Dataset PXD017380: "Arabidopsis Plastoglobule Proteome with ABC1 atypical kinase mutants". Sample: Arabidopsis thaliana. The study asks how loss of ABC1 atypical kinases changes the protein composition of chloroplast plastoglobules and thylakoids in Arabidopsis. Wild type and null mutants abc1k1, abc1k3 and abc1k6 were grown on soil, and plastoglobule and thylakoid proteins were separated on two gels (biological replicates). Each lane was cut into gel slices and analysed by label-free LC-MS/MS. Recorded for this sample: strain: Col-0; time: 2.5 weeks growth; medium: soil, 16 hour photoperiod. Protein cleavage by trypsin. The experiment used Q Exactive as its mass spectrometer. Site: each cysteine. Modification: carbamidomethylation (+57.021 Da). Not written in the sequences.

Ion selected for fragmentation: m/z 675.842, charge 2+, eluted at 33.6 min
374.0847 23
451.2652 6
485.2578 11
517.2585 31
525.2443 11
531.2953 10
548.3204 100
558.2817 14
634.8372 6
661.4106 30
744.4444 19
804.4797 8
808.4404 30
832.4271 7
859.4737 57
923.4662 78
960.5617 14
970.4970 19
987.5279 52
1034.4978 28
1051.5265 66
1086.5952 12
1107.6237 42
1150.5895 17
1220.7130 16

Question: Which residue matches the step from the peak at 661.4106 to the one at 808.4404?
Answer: Subtraction gives 147.0298, which matches the residue mass of methionine (M) with oxidation (147.0354).

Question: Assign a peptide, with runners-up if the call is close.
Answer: EAVQDM(ox)LPYLR, very strong, 99%

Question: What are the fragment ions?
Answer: 451.2652 (y3) | 517.2585 (y8-H2O²⁺) | 531.2953 (y4-NH3) | 548.3204 (y4) | 661.4106 (y5) | 744.4444 (y6-CH4SO) | 808.4404 (y6) | 859.4737 (y7-CH4SO) | 923.4662 (y7) | 987.5279 (y8-CH4SO) | 1034.4978 (y8-NH3) | 1051.5265 (y8) | 1086.5952 (y9-CH4SO) | 1150.5895 (y9)

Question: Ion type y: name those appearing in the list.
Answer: y3, y4, y5, y6, y7, y8 and y9.

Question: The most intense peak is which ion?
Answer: The peak at m/z 548.3204 is assigned to y4, which represents the last 4 residues (PYLR), charge 1+.

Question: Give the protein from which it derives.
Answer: COP9 signalosome complex subunit 3 (AT9943_LOCUS19111, A0A7G2FEI6), residues 800 to 810; it is shared, with other genes numbering 5.

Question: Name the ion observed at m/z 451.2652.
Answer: The peak at m/z 451.2652 is y3: the last 3 residues (YLR), charge 1+.